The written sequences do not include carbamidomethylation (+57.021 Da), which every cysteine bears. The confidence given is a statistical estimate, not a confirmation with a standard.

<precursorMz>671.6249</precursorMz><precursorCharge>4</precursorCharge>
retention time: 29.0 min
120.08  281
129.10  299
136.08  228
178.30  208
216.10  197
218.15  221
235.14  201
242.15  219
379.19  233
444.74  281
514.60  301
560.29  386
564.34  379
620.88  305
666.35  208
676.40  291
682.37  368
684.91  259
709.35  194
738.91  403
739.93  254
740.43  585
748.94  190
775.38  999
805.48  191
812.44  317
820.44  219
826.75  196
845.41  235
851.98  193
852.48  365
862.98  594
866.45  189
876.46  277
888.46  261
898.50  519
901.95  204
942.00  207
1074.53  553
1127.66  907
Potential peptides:
1) RQFQSQLADLQQLPDILKITEAK | strong
PTMs: none
Elemental formula: C119H199N33O37
Precursor error: +0.0 ppm
Intensity explained: 56%
Bond coverage: 9 of 22
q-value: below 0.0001
Protein match: Outer dense fiber protein 2 (Odf2, A3KGV1)
Organism: Mus musculus
Stretches of unproven order: R1-Q4, S5-Q6, A8-D9, P14-E21, A22-K23
Labelled peaks: imm. F at 120.08, y1-H2O at 129.10, int QS at 216.10, y2 at 218.15, int QL at 242.15, b6-H2O++ at 379.19, b7++ at 444.74, b4 at 560.29, y10++ at 564.34, y11++ at 620.88, y12-NH3++ at 676.40, y12++ at 684.91, y13-H2O++ at 739.93, y13-NH3++ at 740.43, y13++ at 748.94, b6 at 775.38, y14++ at 805.48, b7 at 888.46, b9 at 1074.53, y10 at 1127.66

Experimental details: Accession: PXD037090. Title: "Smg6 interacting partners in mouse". Species: Mus musculus. Adult mouse testis lysate in nondenaturing buffer; IP with anti-SMG6, anti-SMG7 or rabbit IgG on Dynabeads Protein G; washed; nanoLC (C18, 30 min gradient) Orbitrap MS with HCD data-dependent acquisition. Sample details: material: chromatoid body from testis; genotype: control (Smg6 floxed, Ngn3-Cre negative); extract: DDX4 immunoprecipitation (chromatoid body isolation). The proteins had been digested by trypsin. Instrument: LTQ Orbitrap Elite (fragmentation by HCD).